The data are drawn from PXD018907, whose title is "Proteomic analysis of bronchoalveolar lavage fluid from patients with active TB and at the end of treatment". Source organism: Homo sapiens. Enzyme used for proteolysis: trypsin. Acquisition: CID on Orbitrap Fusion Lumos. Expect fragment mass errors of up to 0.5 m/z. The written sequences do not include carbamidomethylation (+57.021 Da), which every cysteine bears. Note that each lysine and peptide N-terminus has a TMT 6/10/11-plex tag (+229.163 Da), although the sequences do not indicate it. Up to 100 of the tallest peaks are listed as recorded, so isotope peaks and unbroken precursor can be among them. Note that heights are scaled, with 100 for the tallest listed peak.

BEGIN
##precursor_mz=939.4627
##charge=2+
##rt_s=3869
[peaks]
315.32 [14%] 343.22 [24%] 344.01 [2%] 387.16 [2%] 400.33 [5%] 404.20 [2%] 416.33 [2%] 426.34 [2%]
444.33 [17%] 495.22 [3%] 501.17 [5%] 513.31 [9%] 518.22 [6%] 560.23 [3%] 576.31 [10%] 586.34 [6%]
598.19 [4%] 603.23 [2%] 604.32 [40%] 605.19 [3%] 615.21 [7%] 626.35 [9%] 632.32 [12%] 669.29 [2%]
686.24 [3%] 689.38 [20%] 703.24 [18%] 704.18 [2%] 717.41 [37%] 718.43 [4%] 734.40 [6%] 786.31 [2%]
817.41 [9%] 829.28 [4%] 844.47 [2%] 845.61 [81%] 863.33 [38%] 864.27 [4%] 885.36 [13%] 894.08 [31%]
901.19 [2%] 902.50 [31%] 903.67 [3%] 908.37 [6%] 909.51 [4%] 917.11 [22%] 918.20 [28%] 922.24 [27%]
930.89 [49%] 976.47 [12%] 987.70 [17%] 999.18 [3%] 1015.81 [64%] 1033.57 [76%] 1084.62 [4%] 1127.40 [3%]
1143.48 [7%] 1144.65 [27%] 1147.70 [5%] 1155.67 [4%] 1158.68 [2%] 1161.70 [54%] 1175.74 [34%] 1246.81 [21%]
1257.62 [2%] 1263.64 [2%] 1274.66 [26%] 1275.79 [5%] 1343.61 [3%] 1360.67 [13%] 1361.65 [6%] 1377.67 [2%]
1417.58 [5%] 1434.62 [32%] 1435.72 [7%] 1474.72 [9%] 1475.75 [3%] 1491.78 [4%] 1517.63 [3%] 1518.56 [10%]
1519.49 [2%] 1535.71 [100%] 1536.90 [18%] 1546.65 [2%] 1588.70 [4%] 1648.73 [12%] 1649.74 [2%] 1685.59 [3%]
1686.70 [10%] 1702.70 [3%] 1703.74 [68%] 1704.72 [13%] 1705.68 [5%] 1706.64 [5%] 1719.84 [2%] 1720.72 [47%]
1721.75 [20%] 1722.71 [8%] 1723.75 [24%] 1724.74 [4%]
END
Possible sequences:
* ITCIQGLCANNNDR | very high
Mods: only the fixed ones | Formula: C72[13C]4H129N24[15N]O26S2 | Explained intensity: 77% | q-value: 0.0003 | Source protein: Transcobalamin-1 (TCN1, P20061) | Protein positions: 386-399 | Cleavage: one end was not made by the enzyme
Fragment annotation:
315.32	a1
343.22	b1
387.16	y3-NH3
404.20	y3
416.33	a2
426.34	b2-H2O
444.33	b2
501.17	y4-NH3
518.22	y4
576.31	a3
586.34	b3-H2O
604.32	b3
605.19	b3 iso1
615.21	y5-NH3
632.32	y5
686.24	y6-NH3
689.38	a4
703.24	y6
704.18	y6 iso1
717.41	b4
718.43	b4 iso1
817.41	a5
845.61	b5
863.33	y7
864.27	y7 iso1
885.36	b6-NH3
902.50	b6
903.67	b6 iso1
930.89	parent-H2O++
976.47	y8
987.70	a7
1015.81	b7
1033.57	y9
1143.48	y10-H2O
1144.65	y10-NH3
1147.70	a8
1158.68	b8-NH3
1161.70	y10
1175.74	b8
1246.81	b9
1257.62	y11-NH3
1274.66	y11
1275.79	y11 iso1
1343.61	b10-NH3
1360.67	b10
1361.65	b10 iso1
1417.58	y12-NH3
1434.62	y12
1435.72	y12 iso1
1474.72	b11
1475.75	b11 iso1
1517.63	y13-H2O
1518.56	y13-NH3
1519.49	y13-NH3 iso1
1535.71	y13
1536.90	y13 iso1
1588.70	b12
1686.70	b13-NH3
1703.74	b13
1704.72	b13 iso1